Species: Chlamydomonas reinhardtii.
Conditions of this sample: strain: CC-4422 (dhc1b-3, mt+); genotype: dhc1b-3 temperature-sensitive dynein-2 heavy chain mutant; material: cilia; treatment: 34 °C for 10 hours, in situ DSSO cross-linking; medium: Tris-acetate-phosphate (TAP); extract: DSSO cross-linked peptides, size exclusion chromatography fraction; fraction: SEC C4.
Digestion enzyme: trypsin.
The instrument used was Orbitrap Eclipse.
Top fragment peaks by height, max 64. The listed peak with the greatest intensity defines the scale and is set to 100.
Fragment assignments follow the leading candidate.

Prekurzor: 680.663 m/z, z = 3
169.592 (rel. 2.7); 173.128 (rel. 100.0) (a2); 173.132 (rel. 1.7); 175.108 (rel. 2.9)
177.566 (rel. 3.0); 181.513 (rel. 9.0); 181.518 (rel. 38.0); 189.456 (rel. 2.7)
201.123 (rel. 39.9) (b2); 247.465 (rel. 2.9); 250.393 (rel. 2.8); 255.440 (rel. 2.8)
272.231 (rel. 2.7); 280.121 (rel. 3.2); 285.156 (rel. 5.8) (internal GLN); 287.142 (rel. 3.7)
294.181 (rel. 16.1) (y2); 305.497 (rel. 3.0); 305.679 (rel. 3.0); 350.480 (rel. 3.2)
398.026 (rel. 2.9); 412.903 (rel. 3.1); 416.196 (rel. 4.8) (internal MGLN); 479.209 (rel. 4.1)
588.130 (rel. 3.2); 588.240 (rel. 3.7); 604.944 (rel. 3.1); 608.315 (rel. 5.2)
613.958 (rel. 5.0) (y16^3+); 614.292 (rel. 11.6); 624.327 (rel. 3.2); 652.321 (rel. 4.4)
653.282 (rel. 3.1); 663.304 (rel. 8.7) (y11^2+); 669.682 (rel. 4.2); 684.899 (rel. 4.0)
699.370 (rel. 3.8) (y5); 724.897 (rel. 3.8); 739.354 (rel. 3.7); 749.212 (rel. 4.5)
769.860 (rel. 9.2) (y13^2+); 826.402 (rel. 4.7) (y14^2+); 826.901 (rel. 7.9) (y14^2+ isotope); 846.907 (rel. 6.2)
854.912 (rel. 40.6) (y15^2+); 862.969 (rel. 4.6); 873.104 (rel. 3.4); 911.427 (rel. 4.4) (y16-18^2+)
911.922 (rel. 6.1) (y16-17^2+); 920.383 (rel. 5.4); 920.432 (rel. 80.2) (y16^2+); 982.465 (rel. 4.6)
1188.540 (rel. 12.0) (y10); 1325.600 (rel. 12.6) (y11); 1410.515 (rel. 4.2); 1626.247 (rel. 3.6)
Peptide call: SLMGLNVHSASDEYLEFK [0.90]
Mods: none; Calculated mass: 2038.9670 Da; Intensity explained: 66%; Protein: WW domain-containing protein (CHLRE_10g421950v5, A0A2K3D995); Protein positions: 343-360